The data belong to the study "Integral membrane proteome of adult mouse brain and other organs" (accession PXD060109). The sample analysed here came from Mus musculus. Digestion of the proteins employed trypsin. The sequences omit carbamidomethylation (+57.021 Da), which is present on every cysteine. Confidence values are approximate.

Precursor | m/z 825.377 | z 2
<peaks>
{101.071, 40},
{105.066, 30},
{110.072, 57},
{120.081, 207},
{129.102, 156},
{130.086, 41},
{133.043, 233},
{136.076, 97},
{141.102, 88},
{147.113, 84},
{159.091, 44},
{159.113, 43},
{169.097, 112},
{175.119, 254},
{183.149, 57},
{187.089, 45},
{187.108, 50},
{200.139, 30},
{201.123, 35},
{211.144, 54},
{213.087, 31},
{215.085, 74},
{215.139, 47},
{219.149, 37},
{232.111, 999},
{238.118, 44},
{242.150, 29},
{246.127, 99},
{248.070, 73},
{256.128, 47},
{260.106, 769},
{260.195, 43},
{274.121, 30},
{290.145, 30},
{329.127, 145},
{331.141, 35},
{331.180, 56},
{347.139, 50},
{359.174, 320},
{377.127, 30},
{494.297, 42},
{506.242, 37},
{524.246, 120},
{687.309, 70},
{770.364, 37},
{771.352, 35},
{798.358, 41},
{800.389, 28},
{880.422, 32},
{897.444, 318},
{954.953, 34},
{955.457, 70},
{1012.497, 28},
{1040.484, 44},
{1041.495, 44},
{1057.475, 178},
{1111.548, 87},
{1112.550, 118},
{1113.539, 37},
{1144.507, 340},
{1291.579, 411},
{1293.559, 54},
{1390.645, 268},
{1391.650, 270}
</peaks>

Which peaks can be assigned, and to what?
mz,ion
175.119,y1 +R
290.145,y2 +D
524.246,y4 +SF
687.309,y5 +Y
800.389,y6 +L
897.444,y7 +P
1057.475,y8 +C
1144.507,y9 +S
1291.579,y10 +F
1390.645,y11 +V
260.106,b2 +CV
359.174,b3 +V
506.242,b4 +F
880.422,y7-NH3
133.043,a1
232.111,a2
331.180,a3
183.149,internal-PL-CO
211.144,internal-PL
248.070,internal-SC
120.081,F immonium
136.076,Y immonium
1391.650,y11 isotope

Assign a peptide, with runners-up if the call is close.
- CVVFSCPLYSFDR - 0.99